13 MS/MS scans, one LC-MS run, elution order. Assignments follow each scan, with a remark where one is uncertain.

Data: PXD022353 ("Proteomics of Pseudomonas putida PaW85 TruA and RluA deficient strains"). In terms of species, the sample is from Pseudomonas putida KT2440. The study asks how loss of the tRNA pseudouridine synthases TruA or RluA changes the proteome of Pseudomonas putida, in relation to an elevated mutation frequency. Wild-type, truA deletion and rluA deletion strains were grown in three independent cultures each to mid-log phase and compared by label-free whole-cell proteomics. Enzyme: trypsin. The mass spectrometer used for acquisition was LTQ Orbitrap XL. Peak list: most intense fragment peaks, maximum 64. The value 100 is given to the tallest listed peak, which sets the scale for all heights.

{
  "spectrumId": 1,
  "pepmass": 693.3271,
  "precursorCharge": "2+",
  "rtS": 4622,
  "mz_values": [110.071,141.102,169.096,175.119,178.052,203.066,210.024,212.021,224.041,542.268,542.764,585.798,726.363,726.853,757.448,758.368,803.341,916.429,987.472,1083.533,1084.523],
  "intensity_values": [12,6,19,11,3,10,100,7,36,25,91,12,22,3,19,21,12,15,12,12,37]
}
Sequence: SDVPALQN[+0.9840]C[+57.0215]PQR
ID confidence: low, 55%
Other possibilities: SDVPALQNC[+57.0215]PQ[+0.9840]R [very low, 20%]; SDVPALQ[+0.9840]NC[+57.0215]PQR [very low, 20%]
Too few site-determining ions to place the modification firmly.
Labelled peaks, taking the likeliest candidate: 175.119 (y1), 803.341 (y6), 916.429 (y7), 987.472 (y8), 1084.523 (y9), 542.764 (y9(2+)), 203.066 (b2)

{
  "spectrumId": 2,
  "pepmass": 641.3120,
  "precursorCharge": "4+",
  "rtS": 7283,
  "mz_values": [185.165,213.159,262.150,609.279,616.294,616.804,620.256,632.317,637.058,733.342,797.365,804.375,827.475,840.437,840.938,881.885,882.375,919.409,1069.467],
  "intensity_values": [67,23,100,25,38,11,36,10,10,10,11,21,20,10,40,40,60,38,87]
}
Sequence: WSHYRVEGMALPSKDALNEDSR at M+1
ID confidence: fairly high, 90%
Labelled peaks: 262.150 (y2), 620.256 (y5), 733.342 (y6), 804.375 (y7), 919.409 (y8), 616.294 (y11(2+)), 609.279 (b10(2+))

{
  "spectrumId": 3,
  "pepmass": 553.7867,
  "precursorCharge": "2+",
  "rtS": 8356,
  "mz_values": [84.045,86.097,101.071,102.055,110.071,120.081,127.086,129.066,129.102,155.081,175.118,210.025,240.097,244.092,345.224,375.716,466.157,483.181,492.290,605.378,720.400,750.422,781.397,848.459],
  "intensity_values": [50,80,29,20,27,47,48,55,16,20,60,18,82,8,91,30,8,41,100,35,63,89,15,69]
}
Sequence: EQQDLFGLR at M+1
ID confidence: high, 99%
Labelled peaks: 175.118 (y1), 345.224 (y3), 492.290 (y4), 605.378 (y5), 720.400 (y6), 848.459 (y7), 240.097 (b2-18), 483.181 (b4-18), 102.055 (a1), 244.092 (int(QD)), 84.045 (imm. E-18), 86.097 (imm. L/I), 101.071 (imm. Q), 120.081 (imm. F)

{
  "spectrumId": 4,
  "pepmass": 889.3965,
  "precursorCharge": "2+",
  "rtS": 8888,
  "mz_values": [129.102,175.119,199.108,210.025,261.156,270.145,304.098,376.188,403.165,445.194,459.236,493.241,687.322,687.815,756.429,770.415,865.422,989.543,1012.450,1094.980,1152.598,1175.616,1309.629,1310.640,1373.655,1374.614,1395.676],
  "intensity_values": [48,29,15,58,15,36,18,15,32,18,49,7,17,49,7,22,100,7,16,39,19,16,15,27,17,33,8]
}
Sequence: VGMDPTYM[+15.9949]PFQMTNK at M+2
ID confidence: fairly high, 90%
Labelled peaks: 261.156 (y2), 493.241 (y4), 865.422 (y7), 1012.450 (y8), 687.322 (y11(2+)), 403.165 (b4), 1309.629 (y11-64), 129.102 (a2), 304.098 (int(GMD)), 1310.640 (y11-64 iso1)

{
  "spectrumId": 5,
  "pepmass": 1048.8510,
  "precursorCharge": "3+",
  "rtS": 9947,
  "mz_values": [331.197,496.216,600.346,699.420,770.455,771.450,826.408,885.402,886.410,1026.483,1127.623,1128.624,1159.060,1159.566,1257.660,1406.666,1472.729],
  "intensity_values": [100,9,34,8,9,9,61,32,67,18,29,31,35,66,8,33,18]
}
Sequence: KGPYLFYDAQASDRPVNEPPAPPWDPSK at M+2
ID confidence: low, 60%
Labelled peaks: 331.197 (y3), 826.408 (y7), 1026.483 (b18(2+)), 1159.060 (b21(2+)), 1406.666 (b25(2+)), 496.216 (int(PPWD)), 1159.566 (b21(2+) iso1)

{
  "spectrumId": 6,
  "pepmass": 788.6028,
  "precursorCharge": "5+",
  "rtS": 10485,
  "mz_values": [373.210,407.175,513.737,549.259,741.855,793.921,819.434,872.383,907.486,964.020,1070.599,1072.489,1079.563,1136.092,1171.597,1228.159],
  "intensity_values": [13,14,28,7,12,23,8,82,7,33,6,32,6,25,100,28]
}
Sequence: SYEHALGNPGASANIIANTEIQVGEEKVDVKDITPEK at M+2
ID confidence: fairly high, 90%
Labelled peaks: 373.210 (y3), 793.921 (y14(2+)), 907.486 (y16(2+)), 964.020 (y17(2+)), 1136.092 (y20(2+)), 1171.597 (y21(2+)), 1228.159 (y22(2+)), 1079.563 (y31(3+)), 872.383 (b8), 513.737 (b10(2+)), 549.259 (b11(2+)), 741.855 (b15(2+))

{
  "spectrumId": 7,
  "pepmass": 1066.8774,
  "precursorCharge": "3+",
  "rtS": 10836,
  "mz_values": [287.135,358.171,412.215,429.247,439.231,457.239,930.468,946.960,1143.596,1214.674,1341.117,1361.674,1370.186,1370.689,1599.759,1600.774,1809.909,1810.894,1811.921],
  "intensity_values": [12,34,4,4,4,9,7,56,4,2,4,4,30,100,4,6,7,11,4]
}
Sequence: TANAVPATANPLHQPLPMNQNAWAEGLVNR at M+3
ID confidence: low, 55%
Labelled peaks: 1599.759 (y14), 1809.909 (y16), 1370.186 (y25(2+)), 287.135 (b3), 358.171 (b4), 457.239 (b5), 1361.674 (y25-17(2+)), 439.231 (b5-18), 429.247 (a5), 1370.689 (y25(2+) iso1), 1600.774 (y14 iso1)

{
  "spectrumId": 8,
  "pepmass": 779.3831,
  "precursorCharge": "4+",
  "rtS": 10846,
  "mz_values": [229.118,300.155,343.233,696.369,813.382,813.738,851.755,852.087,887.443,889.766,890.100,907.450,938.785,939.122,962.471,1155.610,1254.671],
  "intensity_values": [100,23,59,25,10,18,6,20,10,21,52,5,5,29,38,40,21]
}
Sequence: VEAFNDAQDHFVSYVHVGAAAEHYLPVK at M+1
ID confidence: fairly high, 85%
Labelled peaks: 343.233 (y3), 1155.610 (y11), 1254.671 (y12), 696.369 (y13(2+)), 851.755 (y23(3+)), 889.766 (y24(3+)), 938.785 (y25(3+)), 962.471 (y26(3+)), 229.118 (b2), 300.155 (b3), 852.087 (y23(3+) iso1), 890.100 (y24(3+) iso1), 939.122 (y25(3+) iso1)

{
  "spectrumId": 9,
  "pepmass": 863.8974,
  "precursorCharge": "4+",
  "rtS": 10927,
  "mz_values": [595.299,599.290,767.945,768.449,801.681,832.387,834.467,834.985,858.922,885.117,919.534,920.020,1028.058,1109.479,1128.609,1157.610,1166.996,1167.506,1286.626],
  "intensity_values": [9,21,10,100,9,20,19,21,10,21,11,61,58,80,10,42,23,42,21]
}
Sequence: IANNWPLNPVDPSSMYGGTDKGYTDYPTYKS at M+1
ID confidence: low, 40%
Other possibilities: IANNWPLN[+0.9840]PVDPSSMYGGTDKGYTDYPTYKS [very low, 20%]
A deamidated peptide is hard to tell from a heavier isotope of the unmodified one.
Labelled peaks, taking the likeliest candidate: 595.299 (y5), 1109.479 (y20(2+)), 1166.996 (y21(2+)), 599.290 (b5), 1167.506 (y21(2+) iso1)

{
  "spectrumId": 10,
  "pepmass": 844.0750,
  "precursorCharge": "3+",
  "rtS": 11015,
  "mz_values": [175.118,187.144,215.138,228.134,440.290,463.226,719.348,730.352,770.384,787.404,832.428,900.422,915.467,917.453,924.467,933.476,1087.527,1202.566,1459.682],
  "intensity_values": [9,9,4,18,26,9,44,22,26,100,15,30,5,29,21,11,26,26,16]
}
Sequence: RAAYAADITYGTNNEFGFDYLR at M+2
ID confidence: fairly high, 85%
Labelled peaks: 175.118 (y1), 770.384 (y6), 917.453 (y7), 719.348 (b7), 832.428 (b8), 933.476 (b9), 900.422 (y7-17), 915.467 (b9-18)

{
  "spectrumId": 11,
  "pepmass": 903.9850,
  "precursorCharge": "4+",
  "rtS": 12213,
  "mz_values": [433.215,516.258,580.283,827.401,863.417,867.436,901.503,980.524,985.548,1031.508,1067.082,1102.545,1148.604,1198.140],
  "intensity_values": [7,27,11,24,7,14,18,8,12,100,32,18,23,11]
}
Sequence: LGAVVKEISLPNMQHAIPAYYVIAPAEASSNLSR at M+3
ID confidence: fairly high, 90%
Labelled peaks: 863.417 (y8), 1031.508 (y10), 516.258 (y10(2+)), 1102.545 (y11), 867.436 (y24(3+)), 901.503 (b17(2+)), 985.548 (b19(2+)), 1067.082 (b20(2+)), 1148.604 (b21(2+)), 1198.140 (b22(2+))

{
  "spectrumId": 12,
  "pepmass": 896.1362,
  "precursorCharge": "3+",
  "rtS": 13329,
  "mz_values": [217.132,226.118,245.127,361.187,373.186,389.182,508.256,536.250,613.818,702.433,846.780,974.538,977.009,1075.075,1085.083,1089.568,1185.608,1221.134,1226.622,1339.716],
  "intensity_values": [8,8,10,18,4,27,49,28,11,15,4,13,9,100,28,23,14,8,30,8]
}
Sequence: FPAGYPVATVNEVIHDSGQPFAIVR at M+2
ID confidence: fairly high, 90%
Labelled peaks: 702.433 (y6), 974.538 (y9), 1089.568 (y10), 1226.622 (y11), 613.818 (y11(2+)), 1339.716 (y12), 977.009 (y18(2+)), 1075.075 (y20(2+)), 245.127 (b2), 373.186 (b4), 536.250 (b5), 217.132 (a2), 508.256 (a5), 226.118 (int(QP)), 389.182 (int(PAGY))

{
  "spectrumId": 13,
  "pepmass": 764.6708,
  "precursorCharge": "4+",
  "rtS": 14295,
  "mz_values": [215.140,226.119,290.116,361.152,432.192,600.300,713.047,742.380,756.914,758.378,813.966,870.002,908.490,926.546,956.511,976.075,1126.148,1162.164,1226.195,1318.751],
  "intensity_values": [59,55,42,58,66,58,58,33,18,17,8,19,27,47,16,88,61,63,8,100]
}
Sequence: AAM[+15.9949]AAVAEAGSGVVLLLGHPLDGDVLLAHIR at M+3
ID confidence: fairly high, 90%
Labelled peaks: 1318.751 (y12), 756.914 (y14(2+)), 870.002 (y16(2+)), 926.546 (y17(2+)), 976.075 (y18(2+)), 1126.148 (y22(2+)), 1226.195 (y24(2+)), 290.116 (b3), 361.152 (b4), 432.192 (b5), 226.119 (b3-64)